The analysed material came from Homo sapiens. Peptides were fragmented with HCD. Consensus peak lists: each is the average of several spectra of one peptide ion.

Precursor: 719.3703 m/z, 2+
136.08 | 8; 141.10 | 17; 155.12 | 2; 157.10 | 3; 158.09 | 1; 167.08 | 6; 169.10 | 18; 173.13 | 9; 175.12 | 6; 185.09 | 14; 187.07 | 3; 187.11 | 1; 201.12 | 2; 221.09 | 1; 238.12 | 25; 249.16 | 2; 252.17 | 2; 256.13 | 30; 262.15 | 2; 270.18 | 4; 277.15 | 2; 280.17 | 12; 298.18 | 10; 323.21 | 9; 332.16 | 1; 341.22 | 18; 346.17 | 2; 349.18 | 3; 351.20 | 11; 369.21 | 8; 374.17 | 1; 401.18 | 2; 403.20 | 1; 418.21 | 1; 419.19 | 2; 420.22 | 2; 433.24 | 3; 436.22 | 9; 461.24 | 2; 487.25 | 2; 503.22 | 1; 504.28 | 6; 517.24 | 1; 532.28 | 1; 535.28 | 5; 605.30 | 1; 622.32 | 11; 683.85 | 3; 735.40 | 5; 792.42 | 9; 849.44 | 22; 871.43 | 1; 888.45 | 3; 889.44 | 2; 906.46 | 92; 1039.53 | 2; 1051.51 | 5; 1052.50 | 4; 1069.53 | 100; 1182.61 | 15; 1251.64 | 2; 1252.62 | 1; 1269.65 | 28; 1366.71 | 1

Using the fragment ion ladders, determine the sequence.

The neutral mass is 1436.726 Da for the 2+ precursor at m/z 719.3703.

y-ion ladder, read starting at the C-terminus, from H2O plus a proton (19.018):
y1 175.12: +156.10 = R
y2 262.15: +87.03 = S
y3 349.18: +87.03 = S
y4 436.22: +87.04 = S
y5 535.28: +99.06 = V
y6 622.32: +87.04 = S
y7 735.40: +113.08 = L/I
y8 792.42: +57.02 = G
y9 849.44: +57.02 = G
y10 906.46: +57.02 = G
y11 1069.53: +163.07 = Y
y12 1182.61: +113.08 = L/I
y13 1269.65: +87.04 = S
y14 1366.71: +97.06 = P
Delta (MH+ - last y): 71.02 = A

b ladder (N-terminus first), start = proton (1.007):
b2 169.10: +168.09 = a gap that may be A + P (this step gives no order)
b3 256.13: +87.03 = S
b4 369.21: +113.08 = L/I
b5 532.28: +163.07 = Y

Peptide: APSIYGGGLSVSSSR | calculated mass: 1436.726 Da. Caveat: nothing in these steps tells L from I.

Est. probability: 0.99
Assignments:
| m/z | ion |
|---|---|
| 136.08 | Imm-Y |
| 141.10 | a2 |
| 157.10 | int PS-CO |
| 158.09 | y1-NH3 |
| 167.08 | int PS-H2O |
| 169.10 | b2 |
| 173.13 | int SI-CO |
| 175.12 | y1 |
| 185.09 | int PS |
| 187.11 | int SV |
| 201.12 | int SI |
| 221.09 | int YG |
| 238.12 | b3-H2O |
| 249.16 | int IY-CO |
| 256.13 | b3 |
| 262.15 | y2 |
| 277.15 | int IY |
| 280.17 | int PSI-H2O |
| 298.18 | int PSI |
| 332.16 | y3-NH3 |
| 341.22 | a4 |
| 349.18 | y3 |
| 351.20 | b4-H2O |
| 369.21 | b4 |
| 418.21 | y4-H2O |
| 419.19 | y4-NH3 |
| 436.22 | y4 |
| 461.24 | int PSIY |
| 504.28 | a5 |
| 532.28 | b5 |
| 535.28 | y5 |
| 622.32 | y6 |
| 683.85 | y14 2+ |
| 735.40 | y7 |
| 792.42 | y8 |
| 849.44 | y9 |
| 888.45 | y10-H2O |
| 889.44 | y10-NH3 |
| 906.46 | y10 |
| 1051.51 | y11-H2O |
| 1052.50 | y11-NH3 |
| 1069.53 | y11 |
| 1182.61 | y12 |
| 1251.64 | y13-H2O |
| 1252.62 | y13-NH3 |
| 1269.65 | y13 |
| 1366.71 | y14 |